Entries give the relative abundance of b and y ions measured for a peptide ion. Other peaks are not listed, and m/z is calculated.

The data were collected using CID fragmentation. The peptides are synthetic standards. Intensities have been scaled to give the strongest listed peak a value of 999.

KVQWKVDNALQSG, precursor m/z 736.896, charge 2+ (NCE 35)
228.171 = 30 b2
291.130 = 140 y3
356.229 = 160 b3
404.214 = 70 y4
442.753 = 30 b7++
466.246 = 10 y9++
475.251 = 80 y5
499.775 = 30 b8++
535.293 = 120 b9++
542.309 = 310 b4
559.285 = 30 y10++
589.294 = 180 y6
591.835 = 200 b10++
623.315 = 60 y11++
655.864 = 999 b11++
670.404 = 400 b5
672.849 = 60 y12++
699.380 = 350 b12++
704.321 = 140 y7
769.472 = 420 b6
803.389 = 100 y8
884.499 = 490 b7
931.484 = 230 y9
998.542 = 160 b8
1069.579 = 310 b9
1117.564 = 240 y10
1182.663 = 829 b10
1245.622 = 190 y11
1310.722 = 20 b11
1344.691 = 140 y12

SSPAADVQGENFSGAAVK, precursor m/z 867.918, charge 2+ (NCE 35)
317.218 = 20 y3
414.198 = 30 b5
445.277 = 30 y5
529.225 = 30 b6
532.309 = 50 y6
628.294 = 70 b7
679.377 = 40 y7
756.352 = 90 b8
780.886 = 999 y16++
793.420 = 80 y8
813.374 = 10 b9
922.463 = 40 y9
942.416 = 30 b10
979.484 = 290 y10
1056.459 = 20 b11
1107.543 = 240 y11
1203.528 = 30 b12
1206.611 = 90 y12
1290.560 = 20 b13
1321.638 = 120 y13
1392.675 = 50 y14
1418.618 = 30 b15
1489.655 = 30 b16
1588.724 = 40 b17

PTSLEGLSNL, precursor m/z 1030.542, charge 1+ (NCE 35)
333.177 = 10 y3
399.224 = 50 b4
446.261 = 20 y4
503.282 = 60 y5
528.266 = 529 b5
585.288 = 190 b6
632.325 = 300 y6
698.372 = 999 b7
745.409 = 160 y7
785.404 = 589 b8
832.441 = 230 y8
899.447 = 879 b9
933.489 = 50 y9

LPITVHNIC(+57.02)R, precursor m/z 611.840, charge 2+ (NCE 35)
211.144 = 80 b2
324.228 = 40 b3
335.150 = 60 y2
350.171 = 70 y5++
399.706 = 30 y6++
425.276 = 60 b4
448.234 = 60 y3
450.229 = 150 y7++
506.771 = 370 y8++
524.344 = 90 b5
524.784 = 20 b9++
555.298 = 999 y9++
562.277 = 310 y4
661.403 = 120 b6
699.336 = 839 y5
775.446 = 40 b7
798.404 = 260 y6
888.530 = 40 b8
899.452 = 549 y7
1012.536 = 190 y8
1048.561 = 50 b9
1109.588 = 20 y9

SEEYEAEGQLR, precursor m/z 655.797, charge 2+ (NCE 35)
217.082 = 140 b2
288.203 = 190 y2
346.124 = 240 b3
416.262 = 130 y3
473.283 = 999 y4
483.238 = 10 y8++
509.188 = 210 b4
547.759 = 240 y9++
602.326 = 629 y5
612.281 = 20 y10++
638.230 = 400 b5
673.363 = 869 y6
709.268 = 220 b6
802.405 = 619 y7
838.310 = 460 b7
895.332 = 70 b8
965.469 = 519 y8
1023.390 = 200 b9
1094.511 = 300 y9
1136.474 = 190 b10

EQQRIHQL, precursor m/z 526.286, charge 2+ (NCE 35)
258.108 = 20 b2
260.160 = 150 y2
386.167 = 10 b3
396.709 = 160 b6++
397.219 = 290 y3
397.735 = 40 y6++
460.738 = 999 b7++
461.764 = 460 y7++
510.303 = 70 y4
542.268 = 60 b4
655.352 = 190 b5
666.405 = 60 y5
792.411 = 569 b6
794.463 = 110 y6

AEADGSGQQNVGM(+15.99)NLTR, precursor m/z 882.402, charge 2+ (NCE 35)
276.167 = 50 y2
387.151 = 20 b4
389.251 = 40 y3
503.294 = 120 y4
531.205 = 20 b6
588.226 = 20 b7
617.304 = 10 y11++
650.329 = 70 y5
660.820 = 10 y12++
689.331 = 250 y13++
707.350 = 999 y6
716.285 = 70 b8
746.844 = 200 y14++
782.363 = 380 y15++
806.419 = 230 y7
844.343 = 120 b9
846.884 = 20 y16++
920.462 = 310 y8
958.386 = 70 b10
1048.520 = 250 y9
1057.454 = 390 b11
1114.476 = 20 b12
1176.579 = 60 y10
1233.600 = 170 y11
1261.511 = 40 b13
1320.632 = 50 y12
1375.554 = 20 b14
1377.654 = 60 y13
1488.638 = 50 b15
1492.681 = 10 y14
1589.686 = 40 b16

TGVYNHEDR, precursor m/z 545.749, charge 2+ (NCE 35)
175.119 = 306 y1
258.145 = 240 b3
278.627 = 27 y4++
290.146 = 213 y2
336.659 = 67 b6++
417.180 = 919 y6++
419.188 = 440 y3
421.208 = 80 b4
458.693 = 280 b8++
466.715 = 733 y7++
495.225 = 559 y8++
535.251 = 120 b5
556.247 = 346 y4
670.290 = 932 y5
672.310 = 133 b6
801.353 = 160 b7
833.354 = 759 y6
916.380 = 999 b8
932.422 = 67 y7

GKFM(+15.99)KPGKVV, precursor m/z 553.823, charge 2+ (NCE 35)
186.124 = 110 b2
217.155 = 40 y2
333.192 = 40 b3
381.702 = 40 b7++
387.731 = 10 y7++
402.271 = 30 y4
445.749 = 430 b8++
461.265 = 140 y8++
480.228 = 40 b4
495.284 = 999 b9++
499.324 = 200 y5
525.312 = 60 y9++
608.323 = 110 b5
627.419 = 100 y6
705.375 = 40 b6
762.397 = 20 b7
774.454 = 120 y7
890.492 = 70 b8
921.523 = 310 y8

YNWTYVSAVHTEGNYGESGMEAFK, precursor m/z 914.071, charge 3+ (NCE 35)
278.114 = 60 b2
365.218 = 20 y3
464.193 = 80 b3
494.261 = 20 y4
559.745 = 30 y10++
565.241 = 80 b4
625.301 = 30 y5
645.277 = 10 y12++
682.323 = 80 y6
709.798 = 20 y13++
726.333 = 30 b12++
728.304 = 90 b5
754.844 = 20 b13++
760.322 = 40 y14++
769.355 = 160 y7
811.865 = 70 b14++
827.372 = 100 b6
828.852 = 200 y15++
878.386 = 180 y16++
893.397 = 180 b15++
898.398 = 70 y8
955.419 = 290 y9
957.420 = 759 y18++
985.441 = 20 b8
986.429 = 110 b17++
1006.955 = 889 y19++
1029.945 = 30 b18++
1058.456 = 30 b19++
1084.510 = 50 b9
1088.486 = 839 y20++
1118.482 = 80 y10
1123.976 = 30 b20++
1139.010 = 999 y21++
1188.497 = 40 b21++
1221.569 = 20 b10
1224.016 = 130 b22++
1232.525 = 979 y11
1289.547 = 190 y12
1297.550 = 80 b23++
1322.616 = 20 b11
1418.589 = 10 y13
1451.659 = 10 b12
1508.680 = 20 b13
1519.637 = 20 y14

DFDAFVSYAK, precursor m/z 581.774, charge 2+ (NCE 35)
218.150 = 30 y2
263.103 = 270 b2
378.130 = 320 b3
381.213 = 180 y3
449.167 = 350 b4
450.727 = 70 y8++
468.245 = 480 y4
524.261 = 30 y9++
567.314 = 490 y5
596.235 = 220 b5
695.304 = 330 b6
714.382 = 709 y6
782.336 = 150 b7
785.419 = 340 y7
900.446 = 999 y8
945.399 = 30 b8
1016.436 = 70 b9

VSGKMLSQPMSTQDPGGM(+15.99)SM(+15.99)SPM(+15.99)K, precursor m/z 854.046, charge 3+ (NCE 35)
244.129 = 10 b3
372.224 = 20 b4
391.201 = 80 y3
416.223 = 10 b8++
430.172 = 10 y7++
464.750 = 30 b9++
478.233 = 60 y4
530.270 = 40 b10++
535.719 = 999 y10++
573.786 = 30 b11++
593.233 = 140 y11++
616.349 = 190 b6
624.310 = 20 b12++
625.268 = 60 y5
657.262 = 60 y12++
688.339 = 80 b13++
703.381 = 100 b7
707.786 = 140 y13++
712.300 = 120 y6
745.853 = 589 b14++
751.302 = 230 y14++
794.379 = 50 b15++
816.822 = 80 y15++
822.890 = 80 b16++
831.439 = 999 b8
865.349 = 280 y16++
916.357 = 120 y8
924.918 = 100 b18++
928.492 = 20 b9
929.378 = 110 y17++
968.434 = 20 b19++
973.379 = 260 y9
1029.436 = 50 y19++
1041.952 = 100 b20++
1059.533 = 150 b10
1070.432 = 949 y10
1085.468 = 110 b21++
1094.956 = 40 y20++
1133.994 = 20 b22++
1146.565 = 120 b11
1159.004 = 10 y21++
1185.458 = 280 y11
1187.514 = 70 y22++
1207.512 = 80 b23++
1247.612 = 40 b12
1313.517 = 50 y12
1375.671 = 70 b13
1414.565 = 30 y13
1490.698 = 330 b14
1501.597 = 30 y14